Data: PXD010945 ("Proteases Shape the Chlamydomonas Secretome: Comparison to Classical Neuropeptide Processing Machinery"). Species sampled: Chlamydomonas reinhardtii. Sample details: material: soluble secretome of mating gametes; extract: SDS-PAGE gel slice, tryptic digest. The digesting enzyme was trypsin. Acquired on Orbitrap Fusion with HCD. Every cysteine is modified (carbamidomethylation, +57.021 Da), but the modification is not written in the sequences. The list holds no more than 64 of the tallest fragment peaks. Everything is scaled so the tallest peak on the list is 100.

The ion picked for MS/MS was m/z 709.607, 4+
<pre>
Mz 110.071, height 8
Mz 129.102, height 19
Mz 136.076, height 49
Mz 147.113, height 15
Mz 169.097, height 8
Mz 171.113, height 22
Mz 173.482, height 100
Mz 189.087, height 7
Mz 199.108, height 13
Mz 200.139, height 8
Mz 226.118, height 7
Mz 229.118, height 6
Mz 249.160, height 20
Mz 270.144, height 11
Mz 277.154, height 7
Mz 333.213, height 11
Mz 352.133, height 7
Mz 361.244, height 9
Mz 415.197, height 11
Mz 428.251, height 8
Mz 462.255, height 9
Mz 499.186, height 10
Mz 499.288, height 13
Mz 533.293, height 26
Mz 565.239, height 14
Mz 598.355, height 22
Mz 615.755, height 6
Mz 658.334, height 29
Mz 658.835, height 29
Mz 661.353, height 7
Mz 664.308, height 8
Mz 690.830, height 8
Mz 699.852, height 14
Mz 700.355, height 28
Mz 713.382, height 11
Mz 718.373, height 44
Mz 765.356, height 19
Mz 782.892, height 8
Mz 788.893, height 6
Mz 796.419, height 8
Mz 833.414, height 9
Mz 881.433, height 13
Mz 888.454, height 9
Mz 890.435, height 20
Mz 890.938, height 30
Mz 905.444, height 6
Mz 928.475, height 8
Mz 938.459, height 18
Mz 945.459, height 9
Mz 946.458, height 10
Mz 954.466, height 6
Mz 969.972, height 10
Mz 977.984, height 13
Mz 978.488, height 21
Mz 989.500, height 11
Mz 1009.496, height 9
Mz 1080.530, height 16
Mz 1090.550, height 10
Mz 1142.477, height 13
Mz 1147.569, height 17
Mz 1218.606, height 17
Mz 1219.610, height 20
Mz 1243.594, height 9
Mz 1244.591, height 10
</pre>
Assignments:
m/z 110.071: H immonium
m/z 129.102: y1-H2O
m/z 136.076: Y immonium
m/z 147.113: y1
m/z 171.113: AV internal
m/z 200.139: b2
m/z 229.118: LD internal
m/z 333.213: y3
m/z 428.251: b4
m/z 462.255: y4
m/z 499.288: b5
m/z 533.293: y5
m/z 598.355: b6
m/z 661.353: y6
m/z 690.830: y13^2
m/z 713.382: b7
m/z 718.373: y7
m/z 782.892: y15^2
m/z 796.419: b8-H2O
m/z 833.414: y16^2
m/z 881.433: y8
m/z 890.435: y17^2
m/z 890.938: y17^2+i
m/z 905.444: b17-NH3^2
m/z 928.475: b9
m/z 938.459: y9
m/z 945.459: y18-H2O^2
m/z 954.466: y18^2
m/z 977.984: b19^2
m/z 978.488: b19^2+i
m/z 1009.496: y10
m/z 1080.530: y11
m/z 1243.594: y12
m/z 1244.591: y12+i
Shortlist:
1) AKLDAVDTNQNTALHYAAGYGQAESVK [almost certain]
Modified residues: none; Calculated mass: 2834.3835 Da; Explained intensity: 51%; Backbone bonds with an ion: 21 of 26; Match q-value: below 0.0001; Protein match: STI1/HOP DP domain-containing protein (CHLRE_03g173350v5, A0A2K3DX75); Location: 299-325; Observed mass: 2834.399 Da; Order not shown by the fragments: A1-K2, L3-D4, T8-N9, A13-L14, S25-V26